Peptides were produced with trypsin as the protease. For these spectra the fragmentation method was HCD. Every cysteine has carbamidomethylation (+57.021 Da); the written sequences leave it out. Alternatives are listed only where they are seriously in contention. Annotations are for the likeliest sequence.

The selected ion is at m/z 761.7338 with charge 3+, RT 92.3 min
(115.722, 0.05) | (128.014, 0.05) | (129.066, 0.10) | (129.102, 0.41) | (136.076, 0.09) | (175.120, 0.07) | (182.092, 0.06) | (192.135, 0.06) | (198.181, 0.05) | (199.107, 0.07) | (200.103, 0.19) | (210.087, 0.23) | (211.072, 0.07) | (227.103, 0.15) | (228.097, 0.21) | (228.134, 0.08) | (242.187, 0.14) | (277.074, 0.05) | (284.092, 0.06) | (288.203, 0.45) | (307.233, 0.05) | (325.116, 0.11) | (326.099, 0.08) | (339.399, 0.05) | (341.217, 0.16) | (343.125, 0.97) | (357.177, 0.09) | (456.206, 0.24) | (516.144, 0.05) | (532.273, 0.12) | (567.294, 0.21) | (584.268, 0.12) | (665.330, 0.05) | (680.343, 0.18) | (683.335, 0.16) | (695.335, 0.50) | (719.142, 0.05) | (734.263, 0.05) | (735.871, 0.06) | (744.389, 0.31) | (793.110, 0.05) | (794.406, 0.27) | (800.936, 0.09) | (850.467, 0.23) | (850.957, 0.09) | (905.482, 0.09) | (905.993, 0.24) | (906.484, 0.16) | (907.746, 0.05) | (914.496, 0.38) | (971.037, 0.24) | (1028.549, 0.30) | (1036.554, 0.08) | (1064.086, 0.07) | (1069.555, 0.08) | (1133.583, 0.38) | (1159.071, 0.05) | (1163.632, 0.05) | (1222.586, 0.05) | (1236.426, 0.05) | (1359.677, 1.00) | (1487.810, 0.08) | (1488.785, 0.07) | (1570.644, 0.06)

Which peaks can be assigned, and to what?
175.120 [y1 +R], 288.203 [y2 +L], 532.273 [y4 +ED], 695.335 [y5 +Y], 794.406 [y6 +V], 1133.583 [y9 +PEL], 567.294 [y9++], 1359.677 [y11 +PE], 680.343 [y11++], 744.389 [y12++ +K], 800.936 [y13++ +L], 850.467 [y14++ +V], 914.496 [y15++ +Q], 971.037 [y16++ +L], 1028.549 [y17++ +D], 228.097 [b2 +(+42.01)-NA], 343.125 [b3 +D], 456.206 [b4 +L], 584.268 [b5 +Q], 683.335 [b6 +V], 735.871 [y12-NH3++], 905.482 [y15-H2O++], 210.087 [b2-H2O], 211.072 [b2-NH3], 325.116 [b3-H2O], 326.099 [b3-NH3], 665.330 [b6-H2O], 129.066 [a1], 200.103 [a2], 199.107 [PE-CO internal], 227.103 [PE internal], 228.134 [QV internal], 242.187 [LK internal], 341.217 [LQV internal], 357.177 [DLQ internal], 136.076 [imm Y]

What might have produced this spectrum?
1) (+42.01)-NADLQVLKPEPELVYEDLR - high